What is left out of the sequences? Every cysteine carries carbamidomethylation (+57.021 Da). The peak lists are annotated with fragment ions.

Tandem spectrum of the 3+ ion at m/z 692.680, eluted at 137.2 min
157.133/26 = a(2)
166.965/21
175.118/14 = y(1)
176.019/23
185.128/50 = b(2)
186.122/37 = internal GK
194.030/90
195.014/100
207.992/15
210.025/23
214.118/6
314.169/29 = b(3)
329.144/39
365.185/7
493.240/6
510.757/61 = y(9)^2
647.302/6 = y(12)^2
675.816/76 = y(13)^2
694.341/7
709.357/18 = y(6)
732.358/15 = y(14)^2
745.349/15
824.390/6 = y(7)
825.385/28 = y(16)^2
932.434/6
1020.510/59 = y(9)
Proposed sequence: LAELDALGGTDPVDGKGYER (secure)
Modifications: none
Chemical formula: C89H142N24O33
Share of listed intensity explained: 54%
Protein: High-affinity zinc uptake system protein ZnuA (PP_0120, Q88RK9)
Protein positions: 267-286
Taxon: Pseudomonas putida
Measured neutral mass: 2075.018 Da
Order taken from the database: L1-A2, D5-A6, G9-D11, P12-V13, G15-E19

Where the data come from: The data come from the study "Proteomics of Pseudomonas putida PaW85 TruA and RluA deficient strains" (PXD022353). Organism of origin: Pseudomonas putida KT2440. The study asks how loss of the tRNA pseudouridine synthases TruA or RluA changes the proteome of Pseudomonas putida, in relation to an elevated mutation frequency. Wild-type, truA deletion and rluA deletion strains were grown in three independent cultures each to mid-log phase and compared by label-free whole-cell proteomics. Digested with trypsin. Recorded on LTQ Orbitrap XL.